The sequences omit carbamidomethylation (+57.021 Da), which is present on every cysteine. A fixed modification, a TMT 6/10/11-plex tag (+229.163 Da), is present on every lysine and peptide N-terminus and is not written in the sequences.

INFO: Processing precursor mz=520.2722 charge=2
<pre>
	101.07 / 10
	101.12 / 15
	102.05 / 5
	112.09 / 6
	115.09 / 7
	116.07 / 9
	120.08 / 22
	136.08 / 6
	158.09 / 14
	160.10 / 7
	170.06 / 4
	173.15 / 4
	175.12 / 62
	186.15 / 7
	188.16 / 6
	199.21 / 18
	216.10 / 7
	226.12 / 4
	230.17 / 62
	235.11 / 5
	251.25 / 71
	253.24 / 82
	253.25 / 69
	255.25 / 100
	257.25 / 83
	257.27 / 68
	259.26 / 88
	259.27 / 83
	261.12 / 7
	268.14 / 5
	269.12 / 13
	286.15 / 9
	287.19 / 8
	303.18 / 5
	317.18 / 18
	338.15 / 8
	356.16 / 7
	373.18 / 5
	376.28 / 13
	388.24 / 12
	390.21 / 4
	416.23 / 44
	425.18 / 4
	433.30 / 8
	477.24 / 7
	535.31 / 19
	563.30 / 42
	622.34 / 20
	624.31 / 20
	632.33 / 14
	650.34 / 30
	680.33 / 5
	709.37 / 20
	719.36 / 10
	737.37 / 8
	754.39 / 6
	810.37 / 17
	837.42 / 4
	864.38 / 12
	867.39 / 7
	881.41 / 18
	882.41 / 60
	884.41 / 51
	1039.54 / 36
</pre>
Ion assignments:
175.12  y1 +R
303.18  y2 +Q
390.21  y3 +S
477.24  y4 +S
624.31  y5 +F
287.19  b1 +G
416.23  b2 +E
563.30  b3 +F
650.34  b4 +S
737.37  b5 +S
158.09  y1-17
286.15  y2-17
373.18  y3-17
632.33  b4-18
719.36  b5-18
388.24  a2
535.31  a3
622.34  a4
709.37  a5
1039.54  precursor
101.07  Imm-Q
102.05  Imm-E
112.09  Imm-R-17
120.08  Imm-F
230.17  tag ion
Likeliest peptide: GEFSSQR (99%)
Mods: only the fixed ones
Matched intensity: 33%
Backbone bonds with an ion: 6 of 6
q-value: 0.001
Order taken from the database: none

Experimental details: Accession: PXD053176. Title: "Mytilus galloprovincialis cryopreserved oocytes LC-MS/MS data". The sample originates from Mytilus galloprovincialis. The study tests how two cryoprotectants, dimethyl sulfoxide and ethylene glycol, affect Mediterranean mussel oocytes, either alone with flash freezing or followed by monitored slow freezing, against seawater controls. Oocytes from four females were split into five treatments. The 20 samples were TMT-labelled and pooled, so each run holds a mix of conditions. The digest was prepared with trypsin. The peptides were measured on LTQ Orbitrap Elite.